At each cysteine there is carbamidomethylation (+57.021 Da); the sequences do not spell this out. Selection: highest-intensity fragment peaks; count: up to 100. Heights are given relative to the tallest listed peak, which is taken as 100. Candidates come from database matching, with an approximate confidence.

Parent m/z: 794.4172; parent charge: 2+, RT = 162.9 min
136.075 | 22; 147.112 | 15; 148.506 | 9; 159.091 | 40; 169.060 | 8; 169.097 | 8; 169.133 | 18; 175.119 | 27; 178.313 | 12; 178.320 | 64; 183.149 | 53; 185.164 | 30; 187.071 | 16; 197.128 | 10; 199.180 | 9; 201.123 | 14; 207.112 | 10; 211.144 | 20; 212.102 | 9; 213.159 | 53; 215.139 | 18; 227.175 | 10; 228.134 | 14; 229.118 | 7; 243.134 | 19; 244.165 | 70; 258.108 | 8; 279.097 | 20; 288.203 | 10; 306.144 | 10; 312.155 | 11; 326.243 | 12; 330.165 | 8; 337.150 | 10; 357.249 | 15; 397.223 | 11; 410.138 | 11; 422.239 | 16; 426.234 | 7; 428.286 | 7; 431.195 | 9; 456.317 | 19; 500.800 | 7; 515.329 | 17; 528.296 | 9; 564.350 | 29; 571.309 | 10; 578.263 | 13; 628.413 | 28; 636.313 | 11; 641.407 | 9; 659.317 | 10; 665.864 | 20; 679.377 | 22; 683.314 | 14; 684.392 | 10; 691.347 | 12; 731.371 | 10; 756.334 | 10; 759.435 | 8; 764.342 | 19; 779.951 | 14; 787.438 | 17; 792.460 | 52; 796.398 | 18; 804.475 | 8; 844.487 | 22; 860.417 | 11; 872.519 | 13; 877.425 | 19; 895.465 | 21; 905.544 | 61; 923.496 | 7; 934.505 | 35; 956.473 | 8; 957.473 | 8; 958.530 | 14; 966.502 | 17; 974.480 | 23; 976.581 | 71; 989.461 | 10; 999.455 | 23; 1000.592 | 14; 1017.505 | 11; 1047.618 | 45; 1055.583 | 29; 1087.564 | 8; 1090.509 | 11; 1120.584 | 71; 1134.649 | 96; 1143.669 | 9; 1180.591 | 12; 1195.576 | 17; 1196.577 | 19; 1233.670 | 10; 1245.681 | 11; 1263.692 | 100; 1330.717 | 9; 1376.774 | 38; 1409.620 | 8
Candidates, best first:
1. EGAPIWFDMLAIPK (secure, 99%)
Chemical formula: C76H114N16O19S
Monoisotopic mass: 1586.8167 Da
Mass error: +2.0 ppm
Intensity explained: 18%
Cleavages seen: 10 of 13
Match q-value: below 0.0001
Observed mass: 1586.820 Da
Matched peaks: 1120.584 y9, 244.165 y2, 159.091 imm(W), 934.505 y8, 665.864 y11++, 787.438 y7, 187.071 b2, 147.112 y1, 357.249 y3, 636.313 b6-H2O, 337.150 b4-H2O, 1233.670 y10, 1330.717 y11, 258.108 b3, 169.060 b2-H2O, 428.286 y4
Likely also present: VLIESAAIIDYLIR/2 at m/z 794.97, with 175.119 y1, 213.159 b2, 288.203 y2, 326.243 b3, 564.350 y4, 679.377 y5, 684.392 b7, 792.460 y6, 905.544 y7, 976.581 y8, 1047.618 y9, 1134.649 y10, 1263.692 y11, 1376.774 y12

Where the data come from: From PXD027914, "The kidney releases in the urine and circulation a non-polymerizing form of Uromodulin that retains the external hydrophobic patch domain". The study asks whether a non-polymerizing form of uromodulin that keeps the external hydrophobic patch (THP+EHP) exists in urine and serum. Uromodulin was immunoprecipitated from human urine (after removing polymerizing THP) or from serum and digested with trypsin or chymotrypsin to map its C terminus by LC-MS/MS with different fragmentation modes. Digest: trypsin. The peptide ions were fragmented by HCD.